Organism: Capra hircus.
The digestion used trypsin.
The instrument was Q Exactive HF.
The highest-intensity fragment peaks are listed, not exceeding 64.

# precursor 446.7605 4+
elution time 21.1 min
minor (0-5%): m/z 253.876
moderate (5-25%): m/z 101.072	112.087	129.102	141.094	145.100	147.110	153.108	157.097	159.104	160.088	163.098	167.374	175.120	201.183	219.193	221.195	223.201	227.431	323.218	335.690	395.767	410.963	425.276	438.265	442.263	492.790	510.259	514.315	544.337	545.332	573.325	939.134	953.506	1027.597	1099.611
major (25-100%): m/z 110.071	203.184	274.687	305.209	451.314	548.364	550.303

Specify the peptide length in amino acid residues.
10 residues in total.

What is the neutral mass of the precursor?
(m/z − 1.00728) × 4 = 1783.013 Da.

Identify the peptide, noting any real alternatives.
[iTRAQ8plex]-ERPPVTDHPK[iTRAQ8plex]
Certainty: 98%

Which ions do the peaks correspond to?
451.314 y1, 548.364 y2, 274.687 y2(2+), 442.263 b5(2+), 492.790 b6(2+), 1099.611 b7, 550.303 b7(2+), 573.325 b2-NH3, 335.690 b3-NH3(2+), 110.071 imm(H), 112.087 imm(R-NH3), 305.209 whole tag

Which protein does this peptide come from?
A-kinase anchor protein 2 C-terminal domain-containing protein (A0A8C2P2F3), residues 665 to 674 (other genes whose proteins hold it: 9).

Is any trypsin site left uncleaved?
Missed cleavages: none.

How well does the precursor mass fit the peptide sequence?
m/z (calc) = 446.7623; error = -4.1 ppm.